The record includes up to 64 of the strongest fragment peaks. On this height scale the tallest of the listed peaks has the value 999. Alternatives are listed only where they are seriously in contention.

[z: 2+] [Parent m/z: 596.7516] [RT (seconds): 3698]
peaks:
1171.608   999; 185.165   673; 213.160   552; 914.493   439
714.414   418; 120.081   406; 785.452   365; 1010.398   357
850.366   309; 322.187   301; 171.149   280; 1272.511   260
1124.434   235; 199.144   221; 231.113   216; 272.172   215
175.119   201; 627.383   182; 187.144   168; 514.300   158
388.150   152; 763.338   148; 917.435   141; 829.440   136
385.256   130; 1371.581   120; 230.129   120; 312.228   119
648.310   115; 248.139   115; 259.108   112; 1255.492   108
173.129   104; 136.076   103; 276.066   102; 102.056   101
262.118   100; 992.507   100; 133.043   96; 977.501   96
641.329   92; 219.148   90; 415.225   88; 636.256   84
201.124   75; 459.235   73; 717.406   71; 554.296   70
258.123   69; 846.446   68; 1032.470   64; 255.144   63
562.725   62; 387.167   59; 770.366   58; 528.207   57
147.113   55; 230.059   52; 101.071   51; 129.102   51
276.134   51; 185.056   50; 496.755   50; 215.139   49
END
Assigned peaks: y1 +K 147.113; y4 +PFY 554.296; y5 +S 641.329; y6 +E 770.366; y7 +F 917.435; y8 +D 1032.470; b2 +C(+57.02)D 276.066; y1-H2O 129.102; a1 133.043; immonium E 102.056; immonium F 120.081; immonium Y 136.076
ID: C(+57.02)DFESPFYK (0.90)
Cleavages seen: 6 of 8 | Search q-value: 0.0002 | Precursor neutral mass: 1191.489 Da | Order not shown by the fragments: P6-Y8
Apparently also in the isolation window: QFEASLEIPR (2+), giving y1 175.119; y2 272.172; b2 276.134; y3 385.256; y4 514.300; y5 627.383; y6 714.414; y7 785.452; y8 914.493

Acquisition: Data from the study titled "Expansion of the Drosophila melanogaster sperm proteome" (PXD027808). Taxon: Drosophila melanogaster. Peptides were generated by digestion with trypsin. Analysis was carried out on Q Exactive.